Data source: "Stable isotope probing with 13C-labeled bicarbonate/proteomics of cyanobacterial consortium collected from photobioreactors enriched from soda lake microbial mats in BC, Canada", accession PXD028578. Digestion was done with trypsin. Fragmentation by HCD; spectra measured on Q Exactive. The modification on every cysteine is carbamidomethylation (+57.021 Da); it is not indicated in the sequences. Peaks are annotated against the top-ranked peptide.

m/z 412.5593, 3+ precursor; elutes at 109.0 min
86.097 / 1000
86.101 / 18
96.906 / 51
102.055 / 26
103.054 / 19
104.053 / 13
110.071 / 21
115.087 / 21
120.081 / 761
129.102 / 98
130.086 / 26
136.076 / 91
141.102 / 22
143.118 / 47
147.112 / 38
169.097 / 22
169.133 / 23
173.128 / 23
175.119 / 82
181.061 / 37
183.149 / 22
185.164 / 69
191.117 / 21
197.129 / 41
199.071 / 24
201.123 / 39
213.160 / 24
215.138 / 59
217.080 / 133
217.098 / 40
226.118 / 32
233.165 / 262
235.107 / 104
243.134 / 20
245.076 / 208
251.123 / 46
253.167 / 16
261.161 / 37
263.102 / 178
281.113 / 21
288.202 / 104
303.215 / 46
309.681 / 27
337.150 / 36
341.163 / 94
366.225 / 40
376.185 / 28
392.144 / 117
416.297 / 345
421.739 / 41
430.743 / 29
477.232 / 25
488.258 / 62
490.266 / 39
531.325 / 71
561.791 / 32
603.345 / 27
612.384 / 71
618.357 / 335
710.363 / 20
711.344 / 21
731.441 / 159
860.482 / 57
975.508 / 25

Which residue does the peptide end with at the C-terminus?
Lysine (K).

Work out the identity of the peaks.
imm. L/I 86.097
imm. E 102.055
imm. F 120.081
y1-H2O 129.102
y1-NH3 130.086
y1 147.112
internal-IS-CO 173.128
internal-IS 201.123
internal-EI-CO 215.138
internal-DE-CO 217.080
a2 233.165
internal-FD-CO 235.107
internal-EI 243.134
internal-DE 245.076
b2 261.161
internal-FD 263.102
y2 303.215
y5(2+) 309.681
y6(2+) 366.225
b3 376.185
internal-FDE 392.144
y3 416.297
y7-H2O(2+) 421.739
y7(2+) 430.743
y8(2+) 488.258
y4 531.325
y9(2+) 561.791
y5 618.357
y6 731.441
y7 860.482
y8 975.508

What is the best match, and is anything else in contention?
LFDEISDIRK, 99%

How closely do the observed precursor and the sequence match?
Calc. m/z 412.5592, error +0.3 ppm.

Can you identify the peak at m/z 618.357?
mz=618.357; ion=y5; description=the last 5 residues (SDIRK), charge 1+

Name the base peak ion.
It is imm. L/I at m/z 86.097: the immonium ion of leucine or isoleucine.

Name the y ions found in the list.
y1, y2, y3, y4, y5, y6, y7, y8 and y9.